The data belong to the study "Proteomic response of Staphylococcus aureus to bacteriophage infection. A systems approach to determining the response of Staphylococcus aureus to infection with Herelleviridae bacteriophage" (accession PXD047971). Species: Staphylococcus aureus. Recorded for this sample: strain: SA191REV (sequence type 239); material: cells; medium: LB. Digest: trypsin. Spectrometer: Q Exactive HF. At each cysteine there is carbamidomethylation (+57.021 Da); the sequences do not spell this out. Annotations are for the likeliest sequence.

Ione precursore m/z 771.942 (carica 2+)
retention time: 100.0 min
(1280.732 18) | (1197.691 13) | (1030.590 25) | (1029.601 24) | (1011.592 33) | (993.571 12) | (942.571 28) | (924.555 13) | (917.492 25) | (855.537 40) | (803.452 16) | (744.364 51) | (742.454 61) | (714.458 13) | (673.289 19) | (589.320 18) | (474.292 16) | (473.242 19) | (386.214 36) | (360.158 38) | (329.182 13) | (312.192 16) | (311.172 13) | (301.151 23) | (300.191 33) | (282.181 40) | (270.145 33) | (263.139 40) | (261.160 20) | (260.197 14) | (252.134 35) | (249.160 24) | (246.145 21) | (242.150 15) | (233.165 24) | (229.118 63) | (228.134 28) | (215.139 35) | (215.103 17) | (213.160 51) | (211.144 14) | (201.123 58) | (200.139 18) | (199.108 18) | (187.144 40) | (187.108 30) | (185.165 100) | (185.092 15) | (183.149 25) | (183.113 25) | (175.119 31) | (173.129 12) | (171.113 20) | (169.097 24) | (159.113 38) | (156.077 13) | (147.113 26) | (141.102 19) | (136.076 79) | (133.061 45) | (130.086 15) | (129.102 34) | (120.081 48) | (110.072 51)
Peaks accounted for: 147.113: y1, 260.197: y2, 474.292: y4, 589.320: y5, 803.452: y7, 917.492: y8, 213.160: b2, 300.191: b3, 129.102: y1-H2O, 130.086: y1-NH3, 282.181: b3-H2O, 185.165: a2, 301.151: int(SVN), 311.172: int(LNT-H2O), 329.182: int(LNT)
Candidate sequences:
- LVSVNLNTIDDVLK (confidence 0.99)
Elemental formula: C68H119N17O23; Monoisotopic mass: 1541.8665 Da; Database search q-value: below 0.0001; Precursor neutral mass: 1541.869 Da